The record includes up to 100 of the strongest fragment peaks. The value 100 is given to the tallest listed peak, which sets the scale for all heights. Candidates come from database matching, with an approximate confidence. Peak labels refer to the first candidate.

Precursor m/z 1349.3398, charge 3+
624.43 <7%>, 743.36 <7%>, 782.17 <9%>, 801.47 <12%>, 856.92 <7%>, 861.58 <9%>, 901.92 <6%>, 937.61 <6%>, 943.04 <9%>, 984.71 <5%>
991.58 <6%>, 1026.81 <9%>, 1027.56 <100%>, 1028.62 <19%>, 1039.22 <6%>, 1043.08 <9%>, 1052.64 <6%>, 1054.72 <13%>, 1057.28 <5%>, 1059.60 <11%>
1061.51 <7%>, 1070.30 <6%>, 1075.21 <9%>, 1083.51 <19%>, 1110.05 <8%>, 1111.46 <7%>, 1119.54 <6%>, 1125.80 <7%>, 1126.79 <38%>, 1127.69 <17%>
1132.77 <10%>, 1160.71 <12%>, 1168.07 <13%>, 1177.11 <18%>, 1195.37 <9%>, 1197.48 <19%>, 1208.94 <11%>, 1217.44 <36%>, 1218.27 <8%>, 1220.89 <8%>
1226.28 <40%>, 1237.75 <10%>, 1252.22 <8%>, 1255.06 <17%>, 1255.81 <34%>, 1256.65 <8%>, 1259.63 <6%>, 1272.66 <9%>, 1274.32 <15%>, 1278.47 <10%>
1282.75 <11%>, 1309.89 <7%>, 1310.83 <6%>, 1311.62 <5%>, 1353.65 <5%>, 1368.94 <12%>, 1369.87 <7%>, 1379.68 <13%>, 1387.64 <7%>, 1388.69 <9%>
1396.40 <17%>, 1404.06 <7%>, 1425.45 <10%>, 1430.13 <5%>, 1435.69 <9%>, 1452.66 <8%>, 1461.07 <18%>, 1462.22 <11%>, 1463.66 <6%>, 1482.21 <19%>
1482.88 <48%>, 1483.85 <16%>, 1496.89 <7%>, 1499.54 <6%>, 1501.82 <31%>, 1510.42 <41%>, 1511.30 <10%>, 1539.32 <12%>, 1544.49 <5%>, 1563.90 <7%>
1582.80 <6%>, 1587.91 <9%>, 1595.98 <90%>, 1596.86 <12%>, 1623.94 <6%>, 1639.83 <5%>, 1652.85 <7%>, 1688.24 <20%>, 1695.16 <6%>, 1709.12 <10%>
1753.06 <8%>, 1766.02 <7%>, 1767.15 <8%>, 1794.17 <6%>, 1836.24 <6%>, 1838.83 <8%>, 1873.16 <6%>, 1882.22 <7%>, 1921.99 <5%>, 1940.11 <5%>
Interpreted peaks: 801.47 [y6] | 1027.56 [y8] | 1126.79 [y9] | 1255.81 [y10] | 1368.94 [y11] | 1482.88 [y12] | 1595.98 [y13] | 1695.16 [y14] | 1766.02 [y15] | 1054.72 [y18 2+] | 1195.37 [y20 2+] | 1425.45 [y24 2+] | 1482.21 [y25 2+] | 743.36 [b7] | 1083.51 [b19 2+] | 1226.28 [b22 2+] | 1282.75 [b23 2+] | 1396.40 [b25 2+] | 1461.07 [b26 2+] | 1510.42 [b27 2+] | 1237.75 [y10-H2O] | 1217.44 [b22-H2O 2+] | 1688.24 [y29 2+ or b30 2+] | 1028.62 [y8 iso1] | 1127.69 [y9 iso1] | 1256.65 [y10 iso1] | 1369.87 [y11 iso1] | 1483.85 [y12 iso1] | 1596.86 [y13 iso1] | 1767.15 [y15 iso1]
Suggested sequence: TIEQAEALNNIMSELDR(+10)NIDAVINIEVPEEELMNR(+10)
Probability correct: 0.99
Formula: C157[13C]12H281N39[15N]8O62S2
Precursor mass error: +2.2 ppm
Explained intensity: 54%
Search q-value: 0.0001
Protein: Adenylate kinase (adk, P65201)
Taxon: Staphylococcus aureus

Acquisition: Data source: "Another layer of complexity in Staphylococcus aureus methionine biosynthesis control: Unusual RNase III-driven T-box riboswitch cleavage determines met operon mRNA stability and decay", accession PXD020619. The sample was prepared from Staphylococcus aureus subsp. aureus str. Newman. The study examines how a T-box riboswitch and RNase III/RNase J-mediated RNA decay control the methionine biosynthesis operon metICFE-mdh in Staphylococcus aureus. For proteomics, bacteria grown in chemically defined medium without methionine were given methionine and sampled over time, both for label-free protein quantification and for protein half-life determination by a SILAC-style heavy/light arginine and lysine medium switch. Digest: trypsin. Note that fragmentation was by CID. Fragment tolerance: 0.5 m/z.